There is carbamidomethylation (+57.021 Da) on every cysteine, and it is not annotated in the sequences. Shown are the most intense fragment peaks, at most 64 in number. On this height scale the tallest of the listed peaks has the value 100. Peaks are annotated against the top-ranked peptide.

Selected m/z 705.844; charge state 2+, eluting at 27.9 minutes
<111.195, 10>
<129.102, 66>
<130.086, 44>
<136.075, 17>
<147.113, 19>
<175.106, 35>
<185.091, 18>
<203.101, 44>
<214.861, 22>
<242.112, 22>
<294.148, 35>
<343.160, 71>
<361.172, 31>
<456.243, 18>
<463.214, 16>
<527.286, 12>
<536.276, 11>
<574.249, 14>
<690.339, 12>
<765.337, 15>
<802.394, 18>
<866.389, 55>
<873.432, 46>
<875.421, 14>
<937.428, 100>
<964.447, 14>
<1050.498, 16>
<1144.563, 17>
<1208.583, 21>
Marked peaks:
m/z 129.102: y1-H2O
m/z 130.086: y1-NH3
m/z 147.113: y1
m/z 175.106: a2
m/z 185.091: b2-H2O
m/z 203.101: b2
m/z 242.112: b3-H2O
m/z 294.148: y2
m/z 343.160: b4-H2O
m/z 361.172: b4
m/z 456.243: b5-H2O
m/z 527.286: b6-H2O
m/z 536.276: y4
m/z 765.337: y6
m/z 802.394: y7-CH4SO
m/z 866.389: y7
m/z 873.432: y8-CH4SO
m/z 875.421: b9
m/z 937.428: y8
m/z 1050.498: y9
m/z 1208.583: y11
Ranked matches:
1. TTGTIATNDEIM[Oxidation]K - 99%
Modifications: oxidation on M12
Chemical formula: C57H99N15O24S
Calculated monoisotopic mass: 1409.6708 Da
Intensity explained: 85%
Backbone bonds with an ion: 8 of 12
Order not shown by the fragments: G3-T4, N8-D9, E10-I11

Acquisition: The origin of the sample is Nasonia vitripennis. Proteolytic enzyme: trypsin. The experiment used Q Exactive HF as its mass spectrometer.